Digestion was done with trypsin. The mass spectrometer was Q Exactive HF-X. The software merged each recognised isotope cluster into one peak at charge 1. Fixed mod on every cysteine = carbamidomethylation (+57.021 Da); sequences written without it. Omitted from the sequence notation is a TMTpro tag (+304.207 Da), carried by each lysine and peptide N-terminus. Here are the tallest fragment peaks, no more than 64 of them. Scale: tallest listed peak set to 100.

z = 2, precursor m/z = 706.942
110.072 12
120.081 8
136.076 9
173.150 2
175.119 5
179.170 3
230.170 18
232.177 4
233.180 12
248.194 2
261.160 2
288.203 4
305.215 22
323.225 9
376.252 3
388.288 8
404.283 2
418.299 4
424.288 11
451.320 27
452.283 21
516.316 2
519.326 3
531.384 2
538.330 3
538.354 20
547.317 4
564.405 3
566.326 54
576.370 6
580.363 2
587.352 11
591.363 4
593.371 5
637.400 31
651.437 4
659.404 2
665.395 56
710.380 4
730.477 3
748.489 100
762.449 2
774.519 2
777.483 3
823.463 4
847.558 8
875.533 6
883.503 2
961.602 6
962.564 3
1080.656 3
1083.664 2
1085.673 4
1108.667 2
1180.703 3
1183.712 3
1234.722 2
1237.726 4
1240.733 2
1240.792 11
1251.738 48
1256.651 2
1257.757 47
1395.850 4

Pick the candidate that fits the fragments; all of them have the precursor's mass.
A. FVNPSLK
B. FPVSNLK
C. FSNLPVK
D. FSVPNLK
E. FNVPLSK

E.

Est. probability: 99%
Peak annotations:
imm(F): 120.081
whole tag: 305.215
y1: 451.320
b1: 452.283
a2: 538.330
y2: 538.354
b2: 566.326
a3: 637.400
y3: 651.437
b3: 665.395
y4-H2O: 730.477
y4: 748.489
b4: 762.449
y5: 847.558
b5: 875.533
y6: 961.602
b6: 962.564